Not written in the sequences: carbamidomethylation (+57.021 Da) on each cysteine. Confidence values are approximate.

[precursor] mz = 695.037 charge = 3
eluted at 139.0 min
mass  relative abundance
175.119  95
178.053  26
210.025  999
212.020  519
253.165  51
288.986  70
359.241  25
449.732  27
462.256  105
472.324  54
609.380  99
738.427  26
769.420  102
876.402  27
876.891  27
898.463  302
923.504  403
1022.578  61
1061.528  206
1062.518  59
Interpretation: LRPSSLDEYVGQEHLLAR (confidence 0.99)
Chemical formula: C91H147N27O29; Calculated mass: 2082.0858 Da; Explained intensity: 47%; Bond coverage: 9 of 17; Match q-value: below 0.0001; Taxon: Pseudomonas putida; Precursor neutral mass: 2082.089 Da
Peak annotations:
175.119 → y1
253.165 → b2-NH3
359.241 → y3
449.732 → b8(2+)
462.256 → y8(2+)
472.324 → y4
609.380 → y5
738.427 → y6
769.420 → b7
898.463 → b8
923.504 → y8
1022.578 → y9
1061.528 → b9

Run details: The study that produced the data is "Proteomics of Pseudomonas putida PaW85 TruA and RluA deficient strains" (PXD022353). Source species: Pseudomonas putida KT2440. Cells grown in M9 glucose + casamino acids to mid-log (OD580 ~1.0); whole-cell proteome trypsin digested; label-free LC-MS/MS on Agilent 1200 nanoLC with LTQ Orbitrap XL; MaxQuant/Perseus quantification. Conditions of this sample: strain: PaW85 (KT2440 isogenic); material: whole cells; genotype: rluA deletion; medium: M9 glucose + casamino acids; time: mid-log phase. Enzymatic digestion was performed using trypsin. Measurements were performed with LTQ Orbitrap XL as the instrument.